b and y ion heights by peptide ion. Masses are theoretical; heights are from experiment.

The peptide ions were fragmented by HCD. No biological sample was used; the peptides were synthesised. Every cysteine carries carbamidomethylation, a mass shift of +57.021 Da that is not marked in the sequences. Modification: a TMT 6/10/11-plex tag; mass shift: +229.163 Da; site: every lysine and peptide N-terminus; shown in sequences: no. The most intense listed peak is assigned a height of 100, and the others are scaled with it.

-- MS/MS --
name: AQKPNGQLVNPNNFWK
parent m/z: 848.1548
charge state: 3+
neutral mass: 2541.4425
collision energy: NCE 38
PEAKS
591.853 [100] <b7++>, 376.276 [70] <y1>, 648.395 [58] <b8++>,
562.355 [38] <y2>, 754.951 [35] <b10++>, 1034.562 [31] <y6>,
697.930 [24] <b9++>, 429.266 [22] <b2>, 709.423 [18] <y3>,
823.466 [16] <y4>, 301.207 [15] <b1>, 786.524 [15] <b3>,
527.824 [14] <b6++>, 393.766 [12] <b3++>, 1148.605 [11] <y7>,
499.313 [10] <b5++>, 937.509 [9] <y5>, 1182.700 [8] <b7>,
1295.784 [8] <b8>, 517.785 [5] <y6++>, 917.520 [5] <b13++>,
997.620 [4] <b5>, 1508.895 [4] <b10>, 1394.852 [2] <b9>

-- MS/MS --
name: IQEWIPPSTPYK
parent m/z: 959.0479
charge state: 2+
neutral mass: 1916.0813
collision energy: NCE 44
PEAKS
600.355 [100] <b3>, 636.392 [54] <y3>, 786.435 [44] <b4>,
471.313 [37] <b2>, 343.254 [34] <b1>, 376.276 [28] <y1>,
1018.577 [28] <y7>, 921.524 [15] <y6>, 899.519 [10] <b5>,
737.440 [9] <y4>, 539.339 [7] <y2>, 824.472 [5] <y5>,
509.792 [2] <y7++>

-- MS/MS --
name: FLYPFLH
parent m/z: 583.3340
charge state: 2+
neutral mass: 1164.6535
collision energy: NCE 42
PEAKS
156.077 [100] <y1>, 490.323 [61] <b2>, 653.386 [60] <b3>,
377.239 [40] <b1>, 269.161 [10] <y2>, 897.507 [5] <b5>,
750.439 [3] <b4>, 513.282 [2] <y4>

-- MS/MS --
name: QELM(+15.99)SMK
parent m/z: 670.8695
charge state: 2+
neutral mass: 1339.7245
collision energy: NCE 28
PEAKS
358.229 [100] <b1>, 487.271 [100] <b2>, 376.276 [67] <y1>,
600.355 [67] <b3>, 594.348 [33] <y3>, 741.384 [33] <y4>,
854.468 [33] <y5>, 983.510 [33] <y6>

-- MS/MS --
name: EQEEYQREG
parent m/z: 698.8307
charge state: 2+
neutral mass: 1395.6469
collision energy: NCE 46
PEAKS
745.357 [100] <b4>, 616.314 [84] <b3>, 487.271 [54] <b2>,
359.213 [48] <b1>, 652.305 [28] <y5>, 1038.449 [21] <y8>,
361.183 [18] <y3>, 781.348 [18] <y6>, 908.420 [15] <b5>,
489.242 [11] <y4>, 1036.479 [9] <b6>, 910.390 [7] <y7>

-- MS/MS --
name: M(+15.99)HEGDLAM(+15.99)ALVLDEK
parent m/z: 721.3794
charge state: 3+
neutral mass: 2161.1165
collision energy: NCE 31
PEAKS
609.278 [100] <b9++>, 573.760 [76] <b8++>, 733.429 [44] <y4>,
620.345 [30] <y3>, 832.498 [29] <y5>, 500.242 [28] <b7++>,
665.820 [27] <b10++>, 505.318 [16] <y2>, 408.181 [11] <b5++>,
464.723 [11] <b6++>, 376.276 [8] <y1>, 945.582 [8] <y6>,
715.354 [7] <b11++>, 999.477 [6] <b7>, 928.440 [4] <b6>,
1016.619 [4] <y7>, 815.356 [3] <b5>, 514.265 [1] <b2>,
643.307 [1] <b3>, 1217.549 [1] <b9>, 1330.633 [1] <b10>

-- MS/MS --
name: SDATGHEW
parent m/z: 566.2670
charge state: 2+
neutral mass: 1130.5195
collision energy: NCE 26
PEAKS
464.222 [100] <b7++>, 399.701 [42] <b6++>, 661.335 [23] <b5>,
798.394 [22] <b6>, 334.140 [4] <y2>, 432.229 [4] <b2>,
471.199 [4] <y3>, 604.314 [4] <b4>, 205.097 [2] <y1>,
503.266 [2] <b3>, 528.220 [2] <y4>, 700.305 [2] <y6>,
927.437 [2] <b7>